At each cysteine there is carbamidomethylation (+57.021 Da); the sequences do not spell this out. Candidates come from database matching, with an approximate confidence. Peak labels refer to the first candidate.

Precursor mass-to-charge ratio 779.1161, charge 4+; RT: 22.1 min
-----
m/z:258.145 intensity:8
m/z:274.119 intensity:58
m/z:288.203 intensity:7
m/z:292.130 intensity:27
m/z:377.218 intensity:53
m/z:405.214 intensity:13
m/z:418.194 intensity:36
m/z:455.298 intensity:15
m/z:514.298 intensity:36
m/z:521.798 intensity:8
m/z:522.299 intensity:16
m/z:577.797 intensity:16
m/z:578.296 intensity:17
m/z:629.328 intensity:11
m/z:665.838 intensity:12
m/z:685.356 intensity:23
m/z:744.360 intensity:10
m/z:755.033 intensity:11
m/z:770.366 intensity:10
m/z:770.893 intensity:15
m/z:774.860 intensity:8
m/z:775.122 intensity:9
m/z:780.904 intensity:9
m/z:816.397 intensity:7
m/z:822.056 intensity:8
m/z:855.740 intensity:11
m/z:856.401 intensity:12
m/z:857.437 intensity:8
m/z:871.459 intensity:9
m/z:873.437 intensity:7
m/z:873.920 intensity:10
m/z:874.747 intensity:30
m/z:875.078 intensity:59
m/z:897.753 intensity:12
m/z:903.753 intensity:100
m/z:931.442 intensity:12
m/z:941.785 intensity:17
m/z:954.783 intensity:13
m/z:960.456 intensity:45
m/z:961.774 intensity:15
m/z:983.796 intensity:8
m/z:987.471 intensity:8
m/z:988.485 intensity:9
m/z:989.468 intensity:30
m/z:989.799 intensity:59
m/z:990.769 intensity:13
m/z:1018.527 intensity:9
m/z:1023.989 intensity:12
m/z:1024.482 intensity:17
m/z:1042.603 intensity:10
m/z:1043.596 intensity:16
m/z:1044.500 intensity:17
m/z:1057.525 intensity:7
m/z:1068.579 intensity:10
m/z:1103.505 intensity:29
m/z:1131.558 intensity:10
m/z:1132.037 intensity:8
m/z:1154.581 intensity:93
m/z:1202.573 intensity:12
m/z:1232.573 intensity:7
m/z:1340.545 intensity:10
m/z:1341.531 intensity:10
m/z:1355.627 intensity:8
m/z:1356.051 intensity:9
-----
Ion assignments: {"418.19": "y5", "871.46": "y9", "1057.53": "y11", "1154.58": "y12", "577.80": "y12^2", "685.36": "y14^2", "816.40": "y16^2", "873.44": "y17^2", "1023.99": "y19^2", "1131.56": "y21^2", "1232.57": "y23^2", "822.06": "y23^3", "855.74": "y24^3", "874.75": "y25^3", "903.75": "y26^3", "960.46": "y28^3", "989.47": "y29^3", "292.13": "b3", "405.21": "b4", "274.12": "b3-H2O", "377.22": "a4", "774.86": "precursor-NH3^4", "258.15": "SGI internal", "578.30": "y12^2 13C", "875.08": "y25^3 13C", "989.80": "y29^3 13C", "1024.48": "y19^2 13C"}
Matches: {"FSGISGTSDSKWDNFDSKPGESRPIPGSSA": 0.99}
Mods: none
Calculated mass: 3112.4374 Da
Mass error: -0.7 ppm
Intensity explained: 63%
Backbone bonds with an ion: 16 of 29
Protein match: Twitching mobility protein (pilT, Q1DAU3)
Protein's organism: Myxococcus xanthus
Measured neutral mass: 3112.435 Da
Cleavage: one end was not made by the enzyme
Order not fixed by the main ion series: S8-D9, S10-K11, W12-D13, F15-D16, S17-K18, G20-E21, S22-I25, P26-A30

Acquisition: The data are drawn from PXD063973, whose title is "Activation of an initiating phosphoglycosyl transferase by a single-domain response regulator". Material from Myxococcus xanthus DK 1622 was analysed. The sample: strain: DK1622 background; material: cells. Digestion protease: trypsin. Peptides were fragmented with HCD and the spectra were recorded on Orbitrap Exploris 480.